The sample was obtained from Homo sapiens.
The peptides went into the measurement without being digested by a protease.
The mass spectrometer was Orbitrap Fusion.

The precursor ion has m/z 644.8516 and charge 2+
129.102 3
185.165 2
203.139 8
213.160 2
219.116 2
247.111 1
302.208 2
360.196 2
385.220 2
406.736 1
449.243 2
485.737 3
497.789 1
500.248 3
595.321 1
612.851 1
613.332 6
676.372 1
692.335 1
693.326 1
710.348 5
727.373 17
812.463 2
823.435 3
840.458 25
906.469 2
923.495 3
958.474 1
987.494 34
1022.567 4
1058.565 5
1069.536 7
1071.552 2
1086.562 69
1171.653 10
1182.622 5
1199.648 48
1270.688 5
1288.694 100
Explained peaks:
y2+ 203.14
y3+ 302.21
y4+ 449.24
y6+ 676.37
b3+ 385.22
b4+ 500.25
b5+ 613.33
b6+ 727.37
b7+ 840.46
b8+ 987.49
b9+ 1086.56
b10+ 1199.65
b5-H2O+ 595.32
b6-NH3+ 710.35
b7-NH3+ 823.44
b8-CH4SO+ 923.50
b8-NH3++ 485.74
b9-CH4SO+ 1022.57
b9-NH3+ 1069.54
b10-NH3+ 1182.62
a7+ 812.46
a9+ 1058.57
a10+ 1171.65
precursor-CH4SO++ 612.85
precursor+ 1288.69
int. VL-CO 185.17
int. VL 213.16
int. M(ox)V-CO 219.12
int. M(ox)V 247.11
int. IM(ox)V 360.20
Rank 1: KQQDLNIM(ox)VLA
Reliability: very high
Could also be: none found
PTMs: oxidation on M8; Formula: C55H97N15O18S; Calculated mass: 1287.6857 Da; Intensity explained: 95%; Bond coverage: 8 of 10; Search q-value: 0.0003